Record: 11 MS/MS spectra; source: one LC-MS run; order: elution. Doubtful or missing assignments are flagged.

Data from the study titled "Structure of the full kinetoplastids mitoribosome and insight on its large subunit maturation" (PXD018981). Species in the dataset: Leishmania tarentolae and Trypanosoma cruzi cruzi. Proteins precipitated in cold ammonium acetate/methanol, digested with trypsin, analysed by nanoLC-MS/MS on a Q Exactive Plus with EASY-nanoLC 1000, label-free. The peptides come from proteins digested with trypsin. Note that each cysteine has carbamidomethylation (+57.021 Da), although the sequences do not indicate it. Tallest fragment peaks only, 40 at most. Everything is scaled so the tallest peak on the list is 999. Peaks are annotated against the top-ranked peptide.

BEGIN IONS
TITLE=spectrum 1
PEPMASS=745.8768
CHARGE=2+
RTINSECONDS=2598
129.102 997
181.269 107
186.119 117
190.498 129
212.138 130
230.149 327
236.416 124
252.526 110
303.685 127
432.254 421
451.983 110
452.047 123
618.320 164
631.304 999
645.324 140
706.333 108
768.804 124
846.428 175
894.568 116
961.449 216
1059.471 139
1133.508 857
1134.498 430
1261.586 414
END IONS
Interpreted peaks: y4 (432.254); y6 (618.320); y8 (846.428); y9 (961.449); y11 (1133.508); y12 (1261.586); y12^2 (631.304); b2 (230.149); b6 (645.324); y10-NH3 (1059.471); b2-H2O (212.138)
Best hit: TKKGDDVEADLSGR
Confidence: highly likely, 90%
Calculated mass: 1489.7372 Da
Mass error: +1.2 ppm

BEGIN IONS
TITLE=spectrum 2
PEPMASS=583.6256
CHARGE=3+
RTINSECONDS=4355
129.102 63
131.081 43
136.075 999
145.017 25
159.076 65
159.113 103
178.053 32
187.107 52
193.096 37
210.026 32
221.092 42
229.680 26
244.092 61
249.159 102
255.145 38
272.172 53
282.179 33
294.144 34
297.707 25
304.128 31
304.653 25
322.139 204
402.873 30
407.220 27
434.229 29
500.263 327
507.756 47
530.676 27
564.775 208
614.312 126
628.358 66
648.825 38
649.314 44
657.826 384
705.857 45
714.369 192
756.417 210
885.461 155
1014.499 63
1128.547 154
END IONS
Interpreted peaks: y2 (272.172); y4 (500.263); y5 (628.358); y7 (756.417); y8 (885.461); y9 (1014.499); y9^2 (507.756); y10 (1128.547); y10^2 (564.775); y11^2 (614.312); y12^2 (657.826); y13^2 (714.369); b2 (159.076); b3 (322.139); y2-NH3 (255.145); y8-H2O^2 (434.229); y12-H2O^2 (648.825); y12-NH3^2 (649.314); y13-NH3^2 (705.857); b3-H2O (304.128); a2 (131.081); a3 (294.144); internal SV-CO (159.113); internal SV (187.107); internal GY-CO (193.096); internal GY (221.092); internal NE (244.092); imm Y (136.075)
Best hit: TGYLSVNEEGAKPMPR
Confidence: almost certain, 99%
Calculated mass: 1747.8563 Da
Mass error: -0.8 ppm

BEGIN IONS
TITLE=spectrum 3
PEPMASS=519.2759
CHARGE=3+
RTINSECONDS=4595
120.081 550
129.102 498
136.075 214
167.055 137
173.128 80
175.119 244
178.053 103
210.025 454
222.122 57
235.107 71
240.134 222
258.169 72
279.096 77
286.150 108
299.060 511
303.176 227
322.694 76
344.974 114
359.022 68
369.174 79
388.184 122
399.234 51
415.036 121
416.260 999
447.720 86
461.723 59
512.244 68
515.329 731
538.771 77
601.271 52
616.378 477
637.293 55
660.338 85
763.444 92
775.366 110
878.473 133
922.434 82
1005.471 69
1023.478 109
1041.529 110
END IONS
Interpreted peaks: y1 (175.119); y2 (303.176); y3 (416.260); y4 (515.329); y4^2 (258.169); y5 (616.378); y6 (763.444); y7 (878.473); y8 (1041.529); y2-NH3 (286.150); y3-NH3 (399.234); b2-H2O (240.134); b3-H2O (369.174); b5-H2O (660.338); b6-H2O (775.366); b6-H2O^2 (388.184); b7-H2O (922.434); b7-H2O^2 (461.723); b8-H2O (1023.478); b8-H2O^2 (512.244); internal YD (279.096); imm F (120.081); imm Y (136.075)
Best hit: EKEKYDFTVLQR
Confidence: almost certain, 99%
Calculated mass: 1554.8042 Da
Mass error: +1.1 ppm

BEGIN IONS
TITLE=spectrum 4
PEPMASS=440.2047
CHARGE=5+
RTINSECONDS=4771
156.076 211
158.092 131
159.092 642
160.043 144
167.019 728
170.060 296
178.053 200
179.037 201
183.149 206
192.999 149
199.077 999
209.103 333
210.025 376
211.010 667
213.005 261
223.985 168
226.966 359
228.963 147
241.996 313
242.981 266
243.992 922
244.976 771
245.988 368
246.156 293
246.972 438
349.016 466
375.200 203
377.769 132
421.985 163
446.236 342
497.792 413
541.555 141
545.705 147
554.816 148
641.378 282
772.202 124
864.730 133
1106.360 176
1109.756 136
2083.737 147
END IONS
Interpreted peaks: y2 (246.156); y3 (375.200); y4 (446.236); b2 (209.103); y1-NH3 (158.092); imm W (159.092)
Best hit: AHWEVHHPGANEAEWAEAR
Confidence: about even, 60%

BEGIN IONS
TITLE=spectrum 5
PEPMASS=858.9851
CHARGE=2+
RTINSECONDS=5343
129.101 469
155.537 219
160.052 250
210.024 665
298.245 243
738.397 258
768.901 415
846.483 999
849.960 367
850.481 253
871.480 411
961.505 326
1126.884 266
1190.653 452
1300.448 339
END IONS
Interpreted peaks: y7 (846.483); y8 (961.505); y10 (1190.653); y13^2 (738.397); b8 (871.480)
Best hit: KIDGLTKDPQLVFSR
Confidence: highly likely, 90%
Calculated mass: 1715.9570 Da
Mass error: -0.8 ppm

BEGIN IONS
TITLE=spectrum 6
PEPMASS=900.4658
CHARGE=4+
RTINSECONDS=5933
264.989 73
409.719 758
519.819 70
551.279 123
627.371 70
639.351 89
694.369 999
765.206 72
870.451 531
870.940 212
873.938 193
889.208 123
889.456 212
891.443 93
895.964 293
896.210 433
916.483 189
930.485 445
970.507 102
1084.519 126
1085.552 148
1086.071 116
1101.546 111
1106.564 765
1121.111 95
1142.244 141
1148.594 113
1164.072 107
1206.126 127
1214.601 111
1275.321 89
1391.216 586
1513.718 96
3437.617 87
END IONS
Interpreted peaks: y7^2 (409.719); y10 (1101.546); y10^2 (551.279); y18^2 (870.451); y20^2 (970.507); y24^2 (1106.564); y25^2 (1164.072); y26^2 (1214.601); b12^2 (694.369); b17^2 (873.938); b18^2 (930.485); b22^2 (1085.552); b25^2 (1206.126); b28^3 (889.456); b29^2 (1391.216); b35^3 (1142.244); y10-NH3 (1084.519); b5-NH3 (627.371); p-H2O^4 (895.964); p-NH3^4 (896.210)
Best hit: AIFRRPTLSETDGGSASIPVGGVAASPADTSAPMRR
Confidence: highly likely, 90%
Calculated mass: 3597.8322 Da
Mass error: +0.5 ppm

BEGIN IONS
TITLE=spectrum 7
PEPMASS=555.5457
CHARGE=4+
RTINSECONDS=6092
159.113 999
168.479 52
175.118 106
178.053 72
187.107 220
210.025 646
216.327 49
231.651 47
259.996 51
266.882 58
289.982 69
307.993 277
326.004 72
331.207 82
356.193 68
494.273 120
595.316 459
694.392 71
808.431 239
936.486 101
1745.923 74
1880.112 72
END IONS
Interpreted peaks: y1 (175.118); y3 (331.207); y4 (494.273); y5 (595.316); y6 (694.392); y7 (808.431); y8 (936.486); b2 (187.107); a2 (159.113); internal LQN (356.193)
Best hit: SVFDSLHQKQLQNVTYGVR
Confidence: highly likely, 90%
Calculated mass: 2218.1495 Da
Mass error: +1.9 ppm

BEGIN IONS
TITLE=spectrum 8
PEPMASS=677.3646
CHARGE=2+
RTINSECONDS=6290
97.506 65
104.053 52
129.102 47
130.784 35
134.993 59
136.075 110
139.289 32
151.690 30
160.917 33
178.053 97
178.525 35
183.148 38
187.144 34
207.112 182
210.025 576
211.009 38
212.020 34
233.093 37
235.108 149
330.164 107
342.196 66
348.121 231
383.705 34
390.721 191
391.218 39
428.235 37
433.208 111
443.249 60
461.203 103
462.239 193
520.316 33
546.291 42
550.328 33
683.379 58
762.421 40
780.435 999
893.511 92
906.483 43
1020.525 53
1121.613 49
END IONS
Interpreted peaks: y7 (683.379); y7^2 (342.196); y8 (780.435); y8^2 (390.721); y9 (893.511); y11 (1121.613); b2 (233.093); b3 (348.121); b4 (461.203); y8-H2O (762.421); a4 (433.208); internal TDL (330.164); internal TDLL (443.249); imm M (104.053)
Best hit: MTDLLPPGSGIPR
Confidence: highly likely, 90%
Calculated mass: 1352.7122 Da
Mass error: +1.8 ppm

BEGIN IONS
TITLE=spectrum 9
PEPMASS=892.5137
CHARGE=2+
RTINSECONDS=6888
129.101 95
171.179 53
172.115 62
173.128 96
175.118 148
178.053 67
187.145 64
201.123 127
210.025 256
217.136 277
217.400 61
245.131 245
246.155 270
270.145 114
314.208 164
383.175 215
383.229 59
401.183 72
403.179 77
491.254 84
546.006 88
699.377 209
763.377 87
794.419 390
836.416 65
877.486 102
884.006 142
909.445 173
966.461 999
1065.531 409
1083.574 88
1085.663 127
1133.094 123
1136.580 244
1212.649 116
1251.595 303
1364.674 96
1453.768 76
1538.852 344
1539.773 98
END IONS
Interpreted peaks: y1 (175.118); y2 (246.155); y6 (699.377); b2 (201.123); b3 (314.208); b9 (1085.663); b13 (1538.852); y10-NH3 (1212.649); y12-NH3 (1453.768); a2 (173.128); p-NH3^2 (884.006)
Best hit: SLLLQFVQRPQVEAR
Confidence: highly likely, 90%
Calculated mass: 1783.0105 Da
Mass error: +1.3 ppm

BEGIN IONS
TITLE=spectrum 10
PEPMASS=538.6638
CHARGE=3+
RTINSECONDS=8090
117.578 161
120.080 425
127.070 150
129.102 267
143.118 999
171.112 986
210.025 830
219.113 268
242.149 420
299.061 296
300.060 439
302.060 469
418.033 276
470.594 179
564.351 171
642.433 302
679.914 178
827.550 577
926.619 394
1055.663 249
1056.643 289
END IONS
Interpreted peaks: y5 (642.433); y7 (827.550); y8 (926.619); y9 (1055.663); b2 (171.112); b3 (242.149); a2 (143.118); internal FA (219.113); imm F (120.080)
Best hit: VAAVFAEVGKILLQR
Confidence: highly likely, 90%
Calculated mass: 1612.9665 Da
Mass error: +1.9 ppm

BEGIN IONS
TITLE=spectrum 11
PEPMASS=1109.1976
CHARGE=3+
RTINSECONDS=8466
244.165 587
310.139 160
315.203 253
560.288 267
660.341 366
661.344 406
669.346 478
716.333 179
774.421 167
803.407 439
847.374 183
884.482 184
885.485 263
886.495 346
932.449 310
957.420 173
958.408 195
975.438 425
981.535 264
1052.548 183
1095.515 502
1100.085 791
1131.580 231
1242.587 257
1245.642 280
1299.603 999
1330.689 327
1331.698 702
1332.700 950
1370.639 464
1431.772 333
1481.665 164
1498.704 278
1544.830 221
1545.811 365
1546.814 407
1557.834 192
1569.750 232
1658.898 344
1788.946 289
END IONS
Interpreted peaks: y2 (244.165); y3 (315.203); y5 (560.288); y8 (803.407); y9 (932.449); y10 (1095.515); y11 (1242.587); y12 (1299.603); y13 (1370.639); y14 (1498.704); y15 (1569.750); b6 (716.333); b7 (847.374); b8 (975.438); y14-NH3 (1481.665); b8-H2O (957.420); b8-NH3 (958.408); internal PETLLD (669.346)
Best hit: WNQSTVMQPETLLDLAQAGFYEGSVNMAPK
Confidence: highly likely, 90%
Calculated mass: 3324.5795 Da
Mass error: -2.6 ppm